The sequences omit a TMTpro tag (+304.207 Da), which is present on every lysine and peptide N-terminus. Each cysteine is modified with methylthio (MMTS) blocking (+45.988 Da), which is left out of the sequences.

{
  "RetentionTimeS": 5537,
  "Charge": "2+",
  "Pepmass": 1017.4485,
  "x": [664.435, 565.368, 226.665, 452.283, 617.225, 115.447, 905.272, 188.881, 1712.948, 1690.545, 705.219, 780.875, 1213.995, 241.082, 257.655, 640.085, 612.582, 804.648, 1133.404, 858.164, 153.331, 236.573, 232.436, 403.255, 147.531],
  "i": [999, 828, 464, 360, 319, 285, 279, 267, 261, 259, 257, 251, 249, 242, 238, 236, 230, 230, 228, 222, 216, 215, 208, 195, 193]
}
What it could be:
#1 FLVPDMMDDICQEQ: uncertain, 55%
#2 other: uncertain, 45%
Neutral mass: 2032.882 Da
Interpreted peaks: 452.283: b(1) | 565.368: b(2) | 664.435: b(3) | 705.219: internal PDMMDD

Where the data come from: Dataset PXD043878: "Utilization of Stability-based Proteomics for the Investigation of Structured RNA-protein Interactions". The analysed material came from Homo sapiens. Sample details: strain: LNCaP; material: nuclear lysate. Proteins were subjected to digestion with trypsin. The mass spectrometer used was Orbitrap Exploris 480, with HCD as the fragmentation method.